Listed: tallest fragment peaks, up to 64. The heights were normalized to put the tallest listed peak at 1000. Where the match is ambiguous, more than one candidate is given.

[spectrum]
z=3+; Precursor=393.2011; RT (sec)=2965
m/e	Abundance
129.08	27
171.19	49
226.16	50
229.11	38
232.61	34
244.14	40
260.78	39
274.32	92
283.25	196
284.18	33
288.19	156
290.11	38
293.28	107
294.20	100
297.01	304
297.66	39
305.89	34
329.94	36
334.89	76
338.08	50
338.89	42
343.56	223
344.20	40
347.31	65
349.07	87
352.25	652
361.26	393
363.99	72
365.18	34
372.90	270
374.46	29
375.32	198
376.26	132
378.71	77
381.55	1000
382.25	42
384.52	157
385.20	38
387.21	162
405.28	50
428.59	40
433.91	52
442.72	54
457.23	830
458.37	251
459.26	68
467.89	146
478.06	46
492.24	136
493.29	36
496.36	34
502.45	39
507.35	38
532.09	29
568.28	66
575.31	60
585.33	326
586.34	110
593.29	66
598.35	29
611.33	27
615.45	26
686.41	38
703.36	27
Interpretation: DKTFTQYFK
Estimated confidence: 0.99
Chemical formula: C56H80N12O16
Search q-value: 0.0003
Neutral mass: 1176.581 Da
Order not shown by the fragments: D1-K2, T3-F4, Y7-K9
Fragment annotation: 226.16 b2-H2O | 244.14 b2 | 288.19 b5-H2O++ | 293.28 y4++ | 297.01 b5++ | 343.56 y5++ | 352.25 b6-H2O++ | 361.26 b6++ | 387.21 precursor-H2O+++ | 457.23 y3 | 458.37 y3 isotope | 467.89 y7++ | 492.24 b4 | 493.29 b4 isotope | 585.33 y4 | 586.34 y4 isotope | 593.29 b5 | 686.41 y5

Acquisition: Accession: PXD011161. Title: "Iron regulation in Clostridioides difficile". Species: Clostridioides difficile 050-P50-2011. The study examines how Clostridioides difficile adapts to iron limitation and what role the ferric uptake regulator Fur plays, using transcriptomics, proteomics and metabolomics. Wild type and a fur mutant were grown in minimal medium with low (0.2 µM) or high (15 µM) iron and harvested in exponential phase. Proteolysis: trypsin. For these measurements the instrument was LTQ Orbitrap Elite and fragmentation was done by CID. Fragment masses are of low resolution, good to about 0.5 m/z.